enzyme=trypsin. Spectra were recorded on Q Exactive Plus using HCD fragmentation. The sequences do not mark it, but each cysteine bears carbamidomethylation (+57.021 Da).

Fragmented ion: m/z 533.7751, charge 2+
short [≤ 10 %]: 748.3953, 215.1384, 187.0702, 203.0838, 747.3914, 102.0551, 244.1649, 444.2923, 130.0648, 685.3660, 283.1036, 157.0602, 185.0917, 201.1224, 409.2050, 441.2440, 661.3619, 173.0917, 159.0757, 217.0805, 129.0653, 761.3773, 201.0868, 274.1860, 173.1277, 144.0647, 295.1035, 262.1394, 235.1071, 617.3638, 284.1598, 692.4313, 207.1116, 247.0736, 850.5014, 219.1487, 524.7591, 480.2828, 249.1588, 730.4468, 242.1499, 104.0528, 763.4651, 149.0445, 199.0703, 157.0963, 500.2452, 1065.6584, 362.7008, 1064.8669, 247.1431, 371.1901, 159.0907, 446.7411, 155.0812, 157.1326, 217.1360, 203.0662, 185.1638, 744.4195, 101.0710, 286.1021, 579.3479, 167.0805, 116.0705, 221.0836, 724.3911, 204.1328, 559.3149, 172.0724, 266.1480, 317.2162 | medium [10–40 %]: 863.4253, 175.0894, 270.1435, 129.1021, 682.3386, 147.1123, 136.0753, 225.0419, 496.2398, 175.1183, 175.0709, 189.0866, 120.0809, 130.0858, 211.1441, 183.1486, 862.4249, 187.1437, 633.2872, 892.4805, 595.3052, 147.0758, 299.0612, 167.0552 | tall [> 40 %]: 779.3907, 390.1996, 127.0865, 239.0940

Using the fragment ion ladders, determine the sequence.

Given a precursor m/z of 533.7751 and a charge of 2+, the neutral mass equals 1065.536 Da.

y series from the C-terminal end, starting value H2O + H+ (19.018):
y1 147.1123: +128.0945 = K
y2 262.1394: +115.0271 = D
y3 409.2050: +147.0656 = F
y4 496.2398: +87.0348 = S
y5 595.3052: +99.0654 = V
y6 682.3386: +87.0334 = S
y7 779.3907: +97.0521 = P
y8 892.4805: +113.0898 = L/I
Taking the last y ion from MH+ leaves 174.06 = perhaps S + S

That gives (174.06 Da)LPSVSFDK; these steps do not settle the rest. I and L are not distinguished.

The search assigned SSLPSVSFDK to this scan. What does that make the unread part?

174.06 Da is SS, whose residues add up to 174.064.
Whole peptide: calculated 1065.534 Da, measured 1065.536.

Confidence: 99%
Fragment annotation: 779.3907 = y7; 390.1996 = y7 2+; 270.1435 = b3-H2O; 129.1021 = y1-H2O; 682.3386 = y6; 147.1123 = y1; 496.2398 = y4; 175.0709 = b2; 120.0809 = immonium F; 130.0858 = y1-NH3; 633.2872 = int PSVSFD; 892.4805 = y8; 595.3052 = y5; 147.0758 = a2; 157.0602 = b2-H2O; 409.2050 = y3; 761.3773 = y7-H2O; 262.1394 = y2; 284.1598 = int PSV; 371.1901 = int PSVS; 446.7411 = y8 2+; 266.1480 = int PSV-H2O